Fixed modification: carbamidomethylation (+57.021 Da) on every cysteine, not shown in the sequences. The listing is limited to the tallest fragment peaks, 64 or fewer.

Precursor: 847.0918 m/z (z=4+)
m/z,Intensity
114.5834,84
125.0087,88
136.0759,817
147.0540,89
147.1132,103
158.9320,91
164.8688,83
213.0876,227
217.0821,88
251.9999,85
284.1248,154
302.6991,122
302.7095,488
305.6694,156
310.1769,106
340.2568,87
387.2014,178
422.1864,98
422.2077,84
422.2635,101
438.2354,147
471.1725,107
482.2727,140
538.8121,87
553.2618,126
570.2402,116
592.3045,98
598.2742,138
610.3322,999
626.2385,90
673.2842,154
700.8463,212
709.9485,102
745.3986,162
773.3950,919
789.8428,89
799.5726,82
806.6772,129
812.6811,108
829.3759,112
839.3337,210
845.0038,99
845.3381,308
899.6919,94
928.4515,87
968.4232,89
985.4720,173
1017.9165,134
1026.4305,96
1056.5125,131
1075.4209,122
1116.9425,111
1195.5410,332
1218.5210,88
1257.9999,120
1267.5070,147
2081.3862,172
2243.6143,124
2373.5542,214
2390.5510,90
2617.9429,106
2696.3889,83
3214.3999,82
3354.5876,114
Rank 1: RPDIQYPDAT(+79.97)DEDITSHMES(+79.97)EELN(+0.98)GAYK, 90%
Molecular formula: C136H207N35O60P2S
Monoisotopic mass: 3384.3418 Da
Precursor mass error: -1.1 ppm
Matched intensity: 45%
Bond coverage: 9 of 27
From protein: Osteopontin (SPP1, P10451)
Residues: 176-203
Taxon: Homo sapiens
Observed mass: 3384.338 Da
Stretches of unproven order: R1-I4, P7-D8, T10-L23, G25-A26
Fragment matches: Y immonium = 136.08, y1 = 147.11, int PD = 213.09, int PDA = 284.12, b5^2+ = 305.67, y2 = 310.18, b6^2+ = 387.20, y4 = 438.24, b4 = 482.27, y5 = 553.26, b5 = 610.33, a6 = 745.40, b6 = 773.40, y14-H3PO4^2+ = 789.84, y17-H3PO4^2+ = 968.42, b8 = 985.47, b9 = 1056.51, y22-H3PO4^2+ = 1258.00

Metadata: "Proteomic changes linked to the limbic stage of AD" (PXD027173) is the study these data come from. Source species: Homo sapiens. Conditions of this sample: material: brain tissue, hippocampal formation; clinical group: Alzheimer's disease (Braak stage III-IV); extract: Fe(III)-IMAC phosphopeptide enrichment. Digest: trypsin. Instrument: Q Exactive HF (fragmentation by HCD).